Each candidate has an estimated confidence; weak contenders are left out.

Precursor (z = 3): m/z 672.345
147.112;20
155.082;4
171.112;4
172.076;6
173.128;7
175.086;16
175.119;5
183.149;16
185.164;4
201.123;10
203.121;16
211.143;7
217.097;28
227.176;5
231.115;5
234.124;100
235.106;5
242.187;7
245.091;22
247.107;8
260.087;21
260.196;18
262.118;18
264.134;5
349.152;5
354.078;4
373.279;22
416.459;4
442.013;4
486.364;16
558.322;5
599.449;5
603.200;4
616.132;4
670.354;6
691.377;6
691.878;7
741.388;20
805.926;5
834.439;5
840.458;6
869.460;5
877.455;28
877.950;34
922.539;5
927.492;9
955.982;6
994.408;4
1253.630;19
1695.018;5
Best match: NFSGDIKDSEC[Carbamidomethyl]YIILLK, probability 99%
Modified residues: carbamidomethylation on C11 | Molecular formula: C90H143N21O29S | Cleavages seen: 10 of 16 | Protein: Fimbrin (TRIADDRAFT_59479, B3S5U5) | Position in protein: 290-306 | Measured neutral mass: 2014.013 Da
Labelled peaks: 147.112 y1 | 260.196 y2 | 373.279 y3 | 486.364 y4 | 599.449 y5 | 922.539 y7 | 1253.630 y10 | 691.377 y11++ | 877.455 y15++ | 262.118 b2 | 349.152 b3 | 242.187 y2-H2O | 245.091 b2-NH3 | 234.124 a2 | 217.097 internal FS-H2O | 227.176 internal II | 235.106 internal FS | 260.087 internal SGD | 691.878 y11++ 13C | 877.950 y15++ 13C

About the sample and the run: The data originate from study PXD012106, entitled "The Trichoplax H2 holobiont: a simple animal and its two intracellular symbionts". Sample origin: Trichoplax sp. H2. Experimental condition: material: whole animals. enzyme=trypsin. Instrument and fragmentation method: Q Exactive, HCD.